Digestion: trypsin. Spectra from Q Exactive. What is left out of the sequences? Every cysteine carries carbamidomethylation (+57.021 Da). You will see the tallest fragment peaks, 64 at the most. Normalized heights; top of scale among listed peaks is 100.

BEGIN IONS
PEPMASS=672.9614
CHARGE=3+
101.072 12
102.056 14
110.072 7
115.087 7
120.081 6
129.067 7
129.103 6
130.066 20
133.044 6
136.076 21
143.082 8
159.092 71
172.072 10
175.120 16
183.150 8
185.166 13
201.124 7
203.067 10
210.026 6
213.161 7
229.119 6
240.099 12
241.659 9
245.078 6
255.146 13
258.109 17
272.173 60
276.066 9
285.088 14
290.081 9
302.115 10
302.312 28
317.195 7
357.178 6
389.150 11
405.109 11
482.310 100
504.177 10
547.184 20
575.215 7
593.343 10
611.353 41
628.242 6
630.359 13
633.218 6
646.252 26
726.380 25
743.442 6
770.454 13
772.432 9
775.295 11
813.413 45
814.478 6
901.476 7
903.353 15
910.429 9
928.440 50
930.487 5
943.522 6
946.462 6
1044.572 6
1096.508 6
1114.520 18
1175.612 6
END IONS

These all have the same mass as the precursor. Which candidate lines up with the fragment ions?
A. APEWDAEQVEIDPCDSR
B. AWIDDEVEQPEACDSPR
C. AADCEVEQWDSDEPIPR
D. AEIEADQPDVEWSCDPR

C, peptide AADCEVEQWDSDEPIPR. Matching the b and y ions to the spectrum gives 1 for A, 2 for B, 15 for C and 2 for D.

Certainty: high
Marked peaks:
m/z 175.120: y1
m/z 272.173: y2
m/z 482.310: y4
m/z 241.659: y4^2
m/z 611.353: y5
m/z 726.380: y6
m/z 813.413: y7
m/z 928.440: y8
m/z 1114.520: y9
m/z 143.082: b2
m/z 258.109: b3
m/z 547.184: b5
m/z 646.252: b6
m/z 775.295: b7
m/z 903.353: b8
m/z 255.146: y2-NH3
m/z 593.343: y5-H2O
m/z 910.429: y8-H2O
m/z 1096.508: y9-H2O
m/z 240.099: b3-H2O
m/z 628.242: b6-H2O
m/z 115.087: a2
m/z 201.124: internal-EV-CO
m/z 203.067: internal-DS
m/z 229.119: internal-EV
m/z 245.078: internal-DE
m/z 276.066: internal-DC
m/z 290.081: internal-CE
m/z 302.115: internal-WD
m/z 357.178: internal-VEQ
m/z 389.150: internal-CEV
m/z 405.109: internal-DCE
m/z 504.177: internal-DCEV
m/z 101.072: imm(Q)
m/z 102.056: imm(E)
m/z 133.044: imm(C(cam))
m/z 159.092: imm(W)